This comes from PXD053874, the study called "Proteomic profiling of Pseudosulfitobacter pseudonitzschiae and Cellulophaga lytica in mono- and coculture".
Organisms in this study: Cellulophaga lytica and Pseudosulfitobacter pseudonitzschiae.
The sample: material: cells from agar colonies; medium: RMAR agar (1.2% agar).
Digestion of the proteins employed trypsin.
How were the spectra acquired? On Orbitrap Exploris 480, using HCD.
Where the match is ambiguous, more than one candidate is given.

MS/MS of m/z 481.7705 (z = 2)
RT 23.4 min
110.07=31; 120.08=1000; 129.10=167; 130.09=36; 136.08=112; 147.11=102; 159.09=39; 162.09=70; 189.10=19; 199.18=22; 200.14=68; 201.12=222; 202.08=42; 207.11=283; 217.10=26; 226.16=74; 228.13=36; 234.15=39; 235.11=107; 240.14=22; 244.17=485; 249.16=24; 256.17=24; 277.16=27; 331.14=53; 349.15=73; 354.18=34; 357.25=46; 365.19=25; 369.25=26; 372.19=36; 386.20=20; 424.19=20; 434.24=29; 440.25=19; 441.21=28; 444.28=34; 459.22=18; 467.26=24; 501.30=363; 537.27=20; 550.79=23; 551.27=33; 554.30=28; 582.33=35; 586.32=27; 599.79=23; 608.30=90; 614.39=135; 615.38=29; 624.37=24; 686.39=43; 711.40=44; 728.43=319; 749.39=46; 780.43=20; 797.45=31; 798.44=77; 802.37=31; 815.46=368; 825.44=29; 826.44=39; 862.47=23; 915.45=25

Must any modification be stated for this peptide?
No, there is none to report.

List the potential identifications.
FSNIGSLPK
Assignment confidence: 99%
Other possibilities: none found

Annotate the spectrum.
120.08,imm F
244.17,y_2
815.46,y_8
501.30,y_5
728.43,y_7
207.11,a_2
201.12,internal SL
129.10,y_1-H2O
614.39,y_6
235.11,b_2
147.11,y_1
798.44,y_8-NH3
226.16,y_2-H2O
349.15,b_3
200.14,internal NI-CO
331.14,b_3-H2O
357.25,y_3
711.40,y_7-NH3
202.08,internal SN
372.19,internal SNIG
228.13,internal NI
130.09,y_1-NH3
444.28,y_4
797.45,y_8-H2O
217.10,b_2-H2O
Probable co-eluting peptide: DIDGKINHWMSK/3 at m/z 481.91, with y_2 234.15, y_3 365.19, y_4 551.27, y_6 802.37, y_7 915.45